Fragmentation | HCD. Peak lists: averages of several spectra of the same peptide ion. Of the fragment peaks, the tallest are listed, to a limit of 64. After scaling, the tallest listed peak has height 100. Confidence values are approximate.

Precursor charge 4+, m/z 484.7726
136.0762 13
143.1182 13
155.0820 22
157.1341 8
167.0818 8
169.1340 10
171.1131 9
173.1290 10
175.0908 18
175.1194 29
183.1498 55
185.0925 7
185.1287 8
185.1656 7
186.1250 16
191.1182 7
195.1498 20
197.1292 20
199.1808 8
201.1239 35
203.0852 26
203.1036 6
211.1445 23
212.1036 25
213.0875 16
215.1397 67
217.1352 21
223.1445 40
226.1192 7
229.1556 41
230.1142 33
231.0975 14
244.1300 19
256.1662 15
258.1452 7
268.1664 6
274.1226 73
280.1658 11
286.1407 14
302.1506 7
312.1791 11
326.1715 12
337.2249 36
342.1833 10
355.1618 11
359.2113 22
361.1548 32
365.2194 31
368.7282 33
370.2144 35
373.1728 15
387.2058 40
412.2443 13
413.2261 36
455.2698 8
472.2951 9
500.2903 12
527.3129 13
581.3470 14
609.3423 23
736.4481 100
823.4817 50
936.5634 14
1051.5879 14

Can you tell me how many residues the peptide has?
Length: 18 residues.

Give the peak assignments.
175.1194 [y1 +R], 312.1791 [y2 +H], 413.2261 [y3 +T], 736.4481 [y6 +PII], 368.7282 [y6++], 823.4817 [y7 +S], 412.2443 [y7++], 936.5634 [y8 +L], 1051.5879 [y9 +D], 203.0852 [b2 +MA], 274.1226 [b3 +A], 387.2058 [b4 +L], 500.2903 [b5 +I], 175.0908 [a2], 359.2113 [a4], 472.2951 [a5], 256.1662 [internal AAL], 258.1452 [internal SGL], 286.1407 [internal GLD], 373.1728 [internal SGLD]

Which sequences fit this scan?
MAALIQSGLDLSPIITHR
Posterior probability: 99%